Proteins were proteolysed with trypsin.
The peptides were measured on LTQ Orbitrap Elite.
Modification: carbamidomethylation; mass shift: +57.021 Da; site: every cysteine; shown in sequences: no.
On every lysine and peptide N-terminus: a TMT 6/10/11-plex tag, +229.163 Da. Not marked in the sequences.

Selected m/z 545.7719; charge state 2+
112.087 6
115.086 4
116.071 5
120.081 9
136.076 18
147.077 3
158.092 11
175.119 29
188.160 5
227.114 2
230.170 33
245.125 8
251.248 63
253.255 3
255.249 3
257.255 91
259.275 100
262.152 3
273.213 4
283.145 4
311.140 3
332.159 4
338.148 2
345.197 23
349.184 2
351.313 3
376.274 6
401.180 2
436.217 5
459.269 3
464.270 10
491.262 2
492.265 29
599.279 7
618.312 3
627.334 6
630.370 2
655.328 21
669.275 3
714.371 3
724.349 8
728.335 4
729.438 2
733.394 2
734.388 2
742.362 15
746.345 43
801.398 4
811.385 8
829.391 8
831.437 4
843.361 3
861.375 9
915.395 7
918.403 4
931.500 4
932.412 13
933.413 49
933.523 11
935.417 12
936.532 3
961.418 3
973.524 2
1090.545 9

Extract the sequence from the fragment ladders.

From precursor m/z 545.7719 and charge 2+, the neutral mass comes to 1089.529 Da.

The y series is read from the C-terminus and starts from water plus a proton (19.018):
y1 175.119: +156.101 = R
y2 262.152: +87.033 = S
y3 349.184: +87.032 = S
y4 436.217: +87.033 = S
y5 599.279: +163.062 = Y
y6 746.345: +147.066 = F
The gap from the last y ion to the whole peptide (MH+) is 344.19, which corresponds to D with the terminal +229.16

From a start of one proton (1.007), the b ions read from the N-terminal end:
b1 345.197: +344.190 = D with the terminal +229.16
b2 492.265: +147.068 = F
b3 655.328: +163.063 = Y
b4 742.362: +87.034 = S
b5 829.391: +87.029 = S
Subtracting water and the last b ion from MH+: 243.13 = maybe R + S; order not shown

Result: DFYSSSR, 1089.529 Da (calculated).

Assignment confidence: almost certain
Fragment assignments: 746.345 = y6; 230.170 = cleaved tag; 492.265 = b2; 175.119 = y1; 345.197 = b1; 655.328 = b3; 136.076 = immonium Y; 742.362 = b4; 158.092 = y1-NH3; 464.270 = a2; 120.081 = immonium F; 724.349 = b4-H2O; 829.391 = b5; 245.125 = y2-NH3; 811.385 = b5-H2O; 599.279 = y5; 627.334 = a3; 112.087 = immonium R-NH3; 436.217 = y4; 728.335 = y6-H2O; 801.398 = a5; 332.159 = y3-NH3; 262.152 = y2; 714.371 = a4; 349.184 = y3